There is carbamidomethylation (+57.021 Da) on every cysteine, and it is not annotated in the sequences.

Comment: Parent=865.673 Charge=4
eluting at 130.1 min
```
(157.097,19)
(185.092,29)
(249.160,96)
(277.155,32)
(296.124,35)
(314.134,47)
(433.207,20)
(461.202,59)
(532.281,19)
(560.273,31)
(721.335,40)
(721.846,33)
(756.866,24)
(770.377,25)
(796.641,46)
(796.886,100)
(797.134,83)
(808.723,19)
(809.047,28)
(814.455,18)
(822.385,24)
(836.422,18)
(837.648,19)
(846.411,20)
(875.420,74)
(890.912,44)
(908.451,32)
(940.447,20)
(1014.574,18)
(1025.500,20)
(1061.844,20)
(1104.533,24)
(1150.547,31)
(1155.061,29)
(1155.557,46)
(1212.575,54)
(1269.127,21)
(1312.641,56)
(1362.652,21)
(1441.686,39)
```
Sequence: IYPSEFVSLDTGTGLVHMAPGHGQEDYVVGQR - 90%
PTMs: none | Elemental formula: C153H231N41O49S | Matched intensity: 88% | From protein: Isoleucine--tRNA ligase (ileS, O66651) | Position in protein: 330-361 | Neutral mass: 3458.663 Da
Peak assignments:
mz,ion
157.10,internal-VG
185.09,internal-PS
249.16,a2
277.16,b2
296.12,internal-PSE-H2O
314.13,internal-PSE
461.20,internal-PSEF
560.27,internal-PSEFV
721.34,y13 2+
756.87,y14 2+
770.38,y22 3+
796.64,y30 4+
796.89,y30 4+ M+1
797.13,y30 4+ M+2
808.72,y23 3+
822.39,y15 2+
836.42,b7
846.41,y24 3+
875.42,b25 3+
890.91,y16 2+
908.45,y26 3+
940.45,y17 2+
1025.50,y19 2+
1061.84,y30 3+
1104.53,y21 2+
1150.55,y10
1155.06,y22 2+
1155.56,b22 2+
1212.58,y23 2+
1269.13,y24 2+
1312.64,b25 2+
1441.69,y13

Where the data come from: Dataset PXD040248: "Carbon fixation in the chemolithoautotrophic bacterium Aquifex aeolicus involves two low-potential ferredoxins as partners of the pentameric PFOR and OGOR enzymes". The origin of the sample is Aquifex aeolicus. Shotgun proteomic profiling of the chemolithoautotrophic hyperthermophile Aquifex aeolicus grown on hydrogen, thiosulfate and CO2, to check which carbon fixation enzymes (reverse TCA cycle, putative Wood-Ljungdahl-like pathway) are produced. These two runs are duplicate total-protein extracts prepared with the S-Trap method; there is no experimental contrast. Digestion enzyme: trypsin. Mass spectrometer: Q Exactive. Fragmentation method: HCD.